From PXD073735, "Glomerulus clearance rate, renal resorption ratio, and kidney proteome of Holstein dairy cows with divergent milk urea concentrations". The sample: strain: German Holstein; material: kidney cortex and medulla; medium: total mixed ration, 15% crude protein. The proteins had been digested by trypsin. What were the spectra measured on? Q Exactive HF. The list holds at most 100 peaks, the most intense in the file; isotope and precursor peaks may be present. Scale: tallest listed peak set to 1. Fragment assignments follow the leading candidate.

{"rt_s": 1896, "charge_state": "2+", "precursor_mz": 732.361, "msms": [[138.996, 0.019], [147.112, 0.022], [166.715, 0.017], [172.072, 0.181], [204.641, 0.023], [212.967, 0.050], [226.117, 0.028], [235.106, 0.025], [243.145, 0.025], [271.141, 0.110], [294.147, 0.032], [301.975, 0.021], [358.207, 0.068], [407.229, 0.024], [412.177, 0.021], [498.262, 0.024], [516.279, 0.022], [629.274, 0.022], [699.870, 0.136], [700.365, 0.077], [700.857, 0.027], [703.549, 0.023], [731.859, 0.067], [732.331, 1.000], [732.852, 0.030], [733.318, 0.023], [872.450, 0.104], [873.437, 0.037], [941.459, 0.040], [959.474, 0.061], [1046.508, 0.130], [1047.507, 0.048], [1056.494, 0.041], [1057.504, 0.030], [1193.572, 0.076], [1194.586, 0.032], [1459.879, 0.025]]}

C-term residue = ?
Lysine, K.

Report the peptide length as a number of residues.
Number of residues: 15.

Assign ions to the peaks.
147.112 → y1
172.072 → b2
235.106 → internal FS
243.145 → a3
271.141 → b3
358.207 → y3
498.262 → y5-H2O
516.279 → y5
872.450 → y9
941.459 → y10-H2O
959.474 → y10
1046.508 → y11
1047.507 → y11 M+1
1193.572 → y12

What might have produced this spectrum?
GNVFSSPTASGTPNK [firm, 99%]

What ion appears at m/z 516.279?
The peak at m/z 516.279 is the ion y5, which here means the last 5 residues (GTPNK), charge 1+.